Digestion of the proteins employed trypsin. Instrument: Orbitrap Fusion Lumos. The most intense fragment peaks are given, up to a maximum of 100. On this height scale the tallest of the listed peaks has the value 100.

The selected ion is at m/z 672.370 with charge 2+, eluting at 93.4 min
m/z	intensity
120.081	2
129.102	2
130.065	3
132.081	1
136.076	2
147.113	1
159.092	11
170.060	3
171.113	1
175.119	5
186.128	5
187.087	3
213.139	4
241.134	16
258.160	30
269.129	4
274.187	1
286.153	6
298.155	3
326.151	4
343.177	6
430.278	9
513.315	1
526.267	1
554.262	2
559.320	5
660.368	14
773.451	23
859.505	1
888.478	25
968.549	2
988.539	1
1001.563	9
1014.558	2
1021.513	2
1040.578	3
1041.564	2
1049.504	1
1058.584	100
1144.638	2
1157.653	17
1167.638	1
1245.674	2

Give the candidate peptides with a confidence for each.
WVGLDLTEGVVR
Assignment confidence: 99%

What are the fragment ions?
1058.584 y10
258.160 a2
888.478 y8
773.451 y7
1157.653 y11
660.368 y6
159.092 W immonium
1001.563 y9
430.278 y4
286.153 b2
343.177 b3
559.320 y5
175.119 y1
1040.578 y10-H2O
1041.564 y10-NH3
171.113 int(GL)
274.187 y2

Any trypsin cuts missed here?
Zero.